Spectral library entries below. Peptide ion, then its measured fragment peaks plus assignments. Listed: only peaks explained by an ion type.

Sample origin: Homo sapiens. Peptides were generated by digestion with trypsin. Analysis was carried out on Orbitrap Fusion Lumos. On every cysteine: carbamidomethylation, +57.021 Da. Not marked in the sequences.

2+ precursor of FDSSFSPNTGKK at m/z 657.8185
BEGIN PEAKS
- 120.080(100%) (immonium F)
- 129.102(23%) (y1-H2O)
- 130.086(6%) (y1-NH3)
- 147.112(12%) (y1)
- 175.071(6%) (int SS)
- 235.108(38%) (a2)
- 263.102(49%) (b2)
- 275.206(4%) (y2)
- 313.151(8%) (int PNT)
- 322.139(5%) (a3)
- 332.124(6%) (b3-H2O)
- 332.233(6%) (y3)
- 350.136(15%) (b3)
- 400.183(4%) (int SPNT)
- 419.156(9%) (b4-H2O)
- 433.274(10%) (y4)
- 498.266(16%) (int PNTGK)
- 526.773(13%) (y10++)
- 547.318(7%) (y5)
- 627.350(5%) (y6-NH3)
- 644.373(79%) (y6)
- 713.395(7%) (y7-H2O)
- 731.405(65%) (y7)
- 878.473(40%) (y8)
- 947.509(4%) (y9-H2O)
- 965.504(30%) (y9)
- 1035.502(6%) (y10-NH3)
- 1052.537(48%) (y10)
- 1167.557(15%) (y11)
END PEAKS
Chance of being right: 99%

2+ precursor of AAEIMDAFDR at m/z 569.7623
BEGIN PEAKS
- 115.086(29%) (a2)
- 120.080(22%) (immonium F)
- 143.081(43%) (b2)
- 175.118(23%) (y1)
- 201.087(8%) (int AE)
- 215.139(15%) (int EI-CO)
- 243.134(5%) (int EI)
- 244.129(3%) (a3)
- 247.075(5%) (int MD)
- 272.124(46%) (b3)
- 290.147(2%) (y2)
- 314.171(4%) (int AEI)
- 318.110(3%) (int MDA)
- 357.212(6%) (a4)
- 385.209(7%) (b4)
- 437.214(11%) (y3)
- 508.251(39%) (y4)
- 623.278(56%) (y5)
- 754.318(100%) (y6)
- 867.401(52%) (y7)
- 978.435(6%) (y8-H2O)
- 996.443(26%) (y8)
- 1067.486(3%) (y9)
END PEAKS
Chance of being right: 99%